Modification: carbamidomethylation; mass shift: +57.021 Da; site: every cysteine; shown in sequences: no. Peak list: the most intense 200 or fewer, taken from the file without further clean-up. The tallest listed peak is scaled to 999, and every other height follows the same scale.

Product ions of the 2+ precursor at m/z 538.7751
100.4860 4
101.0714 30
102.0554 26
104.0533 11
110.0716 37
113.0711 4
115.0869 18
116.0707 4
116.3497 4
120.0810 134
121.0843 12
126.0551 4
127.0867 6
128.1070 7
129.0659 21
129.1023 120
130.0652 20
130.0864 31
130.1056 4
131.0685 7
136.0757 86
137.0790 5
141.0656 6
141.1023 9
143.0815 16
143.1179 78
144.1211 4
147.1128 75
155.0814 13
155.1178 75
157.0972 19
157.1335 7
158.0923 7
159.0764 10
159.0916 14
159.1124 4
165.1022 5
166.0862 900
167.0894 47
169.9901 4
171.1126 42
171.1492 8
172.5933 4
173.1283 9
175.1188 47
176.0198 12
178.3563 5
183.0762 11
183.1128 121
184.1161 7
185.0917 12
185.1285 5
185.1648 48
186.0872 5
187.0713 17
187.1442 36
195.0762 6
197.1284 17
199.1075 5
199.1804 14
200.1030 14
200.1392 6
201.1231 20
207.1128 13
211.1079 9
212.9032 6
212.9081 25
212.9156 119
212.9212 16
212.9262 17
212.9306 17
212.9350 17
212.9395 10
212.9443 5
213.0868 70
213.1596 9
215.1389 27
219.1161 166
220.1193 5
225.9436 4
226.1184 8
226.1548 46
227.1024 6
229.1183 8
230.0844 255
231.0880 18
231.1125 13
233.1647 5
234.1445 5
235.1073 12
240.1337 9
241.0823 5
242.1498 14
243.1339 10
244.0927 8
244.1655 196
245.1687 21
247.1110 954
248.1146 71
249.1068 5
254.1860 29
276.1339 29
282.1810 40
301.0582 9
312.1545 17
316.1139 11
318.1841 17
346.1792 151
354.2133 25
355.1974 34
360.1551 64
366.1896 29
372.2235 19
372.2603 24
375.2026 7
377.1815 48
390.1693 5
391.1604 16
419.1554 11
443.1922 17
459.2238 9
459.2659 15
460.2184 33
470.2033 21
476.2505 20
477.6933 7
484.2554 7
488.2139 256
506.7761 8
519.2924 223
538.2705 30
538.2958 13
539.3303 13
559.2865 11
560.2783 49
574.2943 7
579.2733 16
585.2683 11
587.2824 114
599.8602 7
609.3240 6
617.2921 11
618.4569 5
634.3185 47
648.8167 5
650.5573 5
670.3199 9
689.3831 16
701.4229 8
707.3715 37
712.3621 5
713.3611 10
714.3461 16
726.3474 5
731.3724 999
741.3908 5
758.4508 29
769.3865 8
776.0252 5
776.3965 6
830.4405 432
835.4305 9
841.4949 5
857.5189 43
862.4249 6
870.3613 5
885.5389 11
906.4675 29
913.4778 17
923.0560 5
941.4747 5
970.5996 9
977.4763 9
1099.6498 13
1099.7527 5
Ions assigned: 147.1128 = y1+ +K, 244.1655 = y2+ +P, 372.2235 = y3+ +Q, 519.2924 = y4+ +F, 634.3185 = y5+ +D, 731.3724 = y6+ +P, 366.1896 = y6++, 830.4405 = y7+ +V, 977.4763 = y8+ +M[+15.9949], 247.1110 = b2+ +VM[+15.9949], 346.1792 = b3+ +V, 129.1023 = y1-H2O+, 130.0864 = y1-NH3+, 226.1548 = y2-H2O+, 354.2133 = y3-H2O+, 355.1974 = y3-NH3+, 617.2921 = y5-NH3+, 713.3611 = y6-H2O+, 714.3461 = y6-NH3+, 913.4778 = y8-CH4SO+, 183.1128 = b2-CH4SO+, 282.1810 = b3-CH4SO+, 769.3865 = b7-CH4SO+, 219.1161 = a2+, 318.1841 = a3+, 506.7761 = precursor-CH4SO++, 185.0917 = int. PD-CO, 197.1284 = int. VP, 213.0868 = int. PD, 226.1184 = int. QP, 276.1339 = int. FQ, 312.1545 = int. VPD, 360.1551 = int. PDF, 391.1604 = int. DFQ, 459.2238 = int. VPDF, 488.2139 = int. PDFQ, 585.2683 = int. PDFQP, 101.0714 = Q immonium, 104.0533 = M immonium, 120.0810 = F immonium, 121.0843 = F immonium M+1, 130.1056 = y1-H2O+ M+1, 184.1161 = b2-CH4SO+ M+1, 220.1193 = a2+ M+1, 245.1687 = y2+ M+1, 248.1146 = b2+ M+1
Top hit: VM[+15.9949]VPDFQPK
Confidence in the match: 99%
Formula: C49H77N11O14S
Calculated monoisotopic mass: 1075.5372 Da
Share of listed intensity explained: 59%
Cleavages seen: 8 of 8
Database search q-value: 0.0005
Stretches of unproven order: none

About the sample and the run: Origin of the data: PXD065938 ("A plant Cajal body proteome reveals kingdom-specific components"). The biological material was derived from Nicotiana benthamiana. Experimental condition: material: leaf; extract: streptavidin-enriched biotinylated proteins; treatment: biotin labelling; method: Q Exactive HF, top7; pooled peak list. Protease used: trypsin. The software merged each recognised isotope cluster into one peak at charge 1.